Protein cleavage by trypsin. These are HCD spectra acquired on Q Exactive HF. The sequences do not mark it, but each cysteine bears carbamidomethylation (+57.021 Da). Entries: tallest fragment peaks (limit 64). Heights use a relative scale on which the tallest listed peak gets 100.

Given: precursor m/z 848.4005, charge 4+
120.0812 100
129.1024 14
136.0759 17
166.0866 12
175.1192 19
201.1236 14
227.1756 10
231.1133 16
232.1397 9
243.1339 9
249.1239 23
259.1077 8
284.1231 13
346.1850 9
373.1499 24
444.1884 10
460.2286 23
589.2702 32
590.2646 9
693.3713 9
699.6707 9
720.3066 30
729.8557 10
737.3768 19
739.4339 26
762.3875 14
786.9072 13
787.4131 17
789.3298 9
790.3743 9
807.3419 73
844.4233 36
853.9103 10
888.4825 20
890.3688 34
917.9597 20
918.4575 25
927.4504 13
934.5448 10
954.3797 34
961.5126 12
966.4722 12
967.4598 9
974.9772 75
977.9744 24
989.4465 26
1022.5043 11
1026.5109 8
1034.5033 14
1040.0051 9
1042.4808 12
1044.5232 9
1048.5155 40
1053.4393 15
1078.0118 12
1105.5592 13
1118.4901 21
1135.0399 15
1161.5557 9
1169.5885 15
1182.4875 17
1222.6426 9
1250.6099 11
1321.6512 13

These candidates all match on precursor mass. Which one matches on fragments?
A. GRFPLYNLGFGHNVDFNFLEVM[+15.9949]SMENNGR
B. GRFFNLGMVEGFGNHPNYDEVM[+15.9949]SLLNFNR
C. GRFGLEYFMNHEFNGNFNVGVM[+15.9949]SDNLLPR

Candidate A, GRFPLYNLGFGHNVDFNFLEVM[+15.9949]SMENNGR. b and y ions matched: 19 for A, 3 for B and 1 for C.

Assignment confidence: near certain
Peak annotations: 175.1192 (y1), 232.1397 (y2), 346.1850 (y3), 460.2286 (y4), 589.2702 (y5), 720.3066 (y6), 807.3419 (y7), 954.3797 (y8), 1053.4393 (y9), 1182.4875 (y10), 961.5126 (b8), 1222.6426 (b11), 737.3768 (b13++), 786.9072 (b14++), 844.4233 (b15++), 917.9597 (b16++), 974.9772 (b17++), 1048.5155 (b18++), 1169.5885 (b20++), 789.3298 (y7-H2O), 989.4465 (y9-CH4SO), 1118.4901 (y10-CH4SO), 966.4722 (b17-NH3++), 1040.0051 (b18-NH3++), 243.1339 (internal LE), 120.0812 (immonium F), 136.0759 (immonium Y), 787.4131 (b14++ M+1), 918.4575 (b16++ M+1)